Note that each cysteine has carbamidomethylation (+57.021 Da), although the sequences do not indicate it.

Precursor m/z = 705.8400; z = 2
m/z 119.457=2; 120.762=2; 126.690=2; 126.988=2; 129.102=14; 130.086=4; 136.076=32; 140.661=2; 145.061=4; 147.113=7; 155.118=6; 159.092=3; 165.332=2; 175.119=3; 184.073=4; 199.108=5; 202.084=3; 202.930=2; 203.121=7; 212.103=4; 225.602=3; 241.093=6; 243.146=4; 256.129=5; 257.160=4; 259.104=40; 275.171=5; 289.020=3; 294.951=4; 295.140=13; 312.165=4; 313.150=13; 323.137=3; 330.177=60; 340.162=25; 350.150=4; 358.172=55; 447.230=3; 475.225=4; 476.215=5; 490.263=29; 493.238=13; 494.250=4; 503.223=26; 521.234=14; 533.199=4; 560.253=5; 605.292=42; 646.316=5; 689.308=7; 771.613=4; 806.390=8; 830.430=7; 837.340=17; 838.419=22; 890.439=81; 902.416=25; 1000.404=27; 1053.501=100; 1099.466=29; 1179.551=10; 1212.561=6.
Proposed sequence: SGGGVYWVDSQQK (99%)
Modifications: none; Theoretical neutral mass: 1409.6575 Da; Intensity explained: 69%; Protein match: Exosome complex component RRP40 (EXOSC3, Q9NQT5); Neutral mass: 1409.665 Da; Stretches of unproven order: S1-G2, W7-V8, S10-Q11
Matched peaks: [(147.113, "y(1)+"), (275.171, "y(2)+"), (490.263, "y(4)+"), (605.292, "y(5)+"), (890.439, "y(7)+"), (1053.501, "y(8)+"), (145.061, "b(2)+"), (202.084, "b(3)+"), (259.104, "b(4)+"), (358.172, "b(5)+"), (521.234, "b(6)+"), (806.390, "b(8)+"), (129.102, "y(1)-H2O+"), (130.086, "y(1)-NH3+"), (257.160, "y(2)-H2O+"), (184.073, "b(3)-H2O+"), (241.093, "b(4)-H2O+"), (340.162, "b(5)-H2O+"), (503.223, "b(6)-H2O+"), (689.308, "b(7)-H2O+"), (330.177, "a(5)+"), (493.238, "a(6)+"), (350.150, "internal-YW"), (136.076, "immonium Y"), (159.092, "immonium W")]

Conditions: The sample material stems from Homo sapiens. The spectra were recorded with HCD fragmentation.